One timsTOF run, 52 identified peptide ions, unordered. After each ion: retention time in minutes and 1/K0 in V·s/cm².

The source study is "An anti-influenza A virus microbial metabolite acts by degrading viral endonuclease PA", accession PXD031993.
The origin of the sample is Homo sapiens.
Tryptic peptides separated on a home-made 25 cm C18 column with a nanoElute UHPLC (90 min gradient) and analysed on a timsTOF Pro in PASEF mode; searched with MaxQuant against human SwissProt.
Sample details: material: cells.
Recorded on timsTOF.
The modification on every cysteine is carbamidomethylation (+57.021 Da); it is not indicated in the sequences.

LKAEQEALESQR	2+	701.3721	11.7	1.023
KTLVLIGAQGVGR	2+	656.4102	35.0	0.998
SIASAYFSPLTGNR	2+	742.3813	56.1	1.002
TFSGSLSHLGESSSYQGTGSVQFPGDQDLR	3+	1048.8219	54.9	1.052
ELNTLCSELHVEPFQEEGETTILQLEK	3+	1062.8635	76.8	1.112
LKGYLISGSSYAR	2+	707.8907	29.1	1.028
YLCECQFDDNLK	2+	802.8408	37.8	1.063
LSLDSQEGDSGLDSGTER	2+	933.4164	30.5	1.102
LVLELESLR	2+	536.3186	59.8	0.880
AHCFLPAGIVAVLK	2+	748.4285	68.9	1.042
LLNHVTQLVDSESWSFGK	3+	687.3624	62.2	0.970
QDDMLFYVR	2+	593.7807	54.7	0.923
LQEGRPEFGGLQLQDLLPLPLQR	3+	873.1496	84.9	0.958
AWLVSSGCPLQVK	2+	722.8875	54.3	1.032
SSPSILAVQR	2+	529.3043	30.5	0.875
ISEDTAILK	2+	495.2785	27.1	0.830
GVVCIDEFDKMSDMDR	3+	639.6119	53.6	0.847
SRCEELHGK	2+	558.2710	4.1	0.855
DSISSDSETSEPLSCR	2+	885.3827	23.1	1.087
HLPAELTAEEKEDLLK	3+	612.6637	37.9	0.937
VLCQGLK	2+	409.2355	13.4	0.772
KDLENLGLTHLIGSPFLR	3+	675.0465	69.6	0.912
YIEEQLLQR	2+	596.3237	37.8	0.935
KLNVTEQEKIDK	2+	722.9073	9.5	1.002
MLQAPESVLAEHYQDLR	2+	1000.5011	53.1	1.226
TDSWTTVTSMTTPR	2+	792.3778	46.8	1.038
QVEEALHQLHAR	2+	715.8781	16.8	1.035
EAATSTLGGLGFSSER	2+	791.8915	45.0	1.048
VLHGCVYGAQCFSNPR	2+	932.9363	28.2	1.123
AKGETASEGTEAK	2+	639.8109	3.0	0.911
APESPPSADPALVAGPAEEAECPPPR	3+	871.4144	45.2	1.129
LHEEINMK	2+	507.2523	12.1	0.862
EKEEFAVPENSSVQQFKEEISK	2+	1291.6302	46.9	1.343
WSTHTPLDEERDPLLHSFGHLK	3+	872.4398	49.2	1.051
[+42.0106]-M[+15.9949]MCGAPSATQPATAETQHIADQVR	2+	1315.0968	43.5	1.321
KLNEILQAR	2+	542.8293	21.2	0.887
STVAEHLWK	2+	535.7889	23.4	0.888
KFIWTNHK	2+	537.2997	13.5	0.881
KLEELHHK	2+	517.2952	6.4	0.862
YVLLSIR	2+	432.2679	49.0	0.823
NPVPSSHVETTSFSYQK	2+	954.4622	25.7	1.159
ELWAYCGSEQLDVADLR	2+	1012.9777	68.4	1.202
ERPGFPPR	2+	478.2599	12.7	0.838
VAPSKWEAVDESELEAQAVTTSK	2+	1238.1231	46.9	1.319
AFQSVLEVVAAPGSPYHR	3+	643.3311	60.6	0.942
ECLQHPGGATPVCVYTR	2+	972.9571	27.6	1.152
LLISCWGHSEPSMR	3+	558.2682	43.9	0.825
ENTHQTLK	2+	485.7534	5.2	0.821
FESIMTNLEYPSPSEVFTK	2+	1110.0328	76.3	1.264
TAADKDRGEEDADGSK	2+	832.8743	5.2	1.041
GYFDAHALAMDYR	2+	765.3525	49.8	1.054
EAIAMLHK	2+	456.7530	18.5	0.830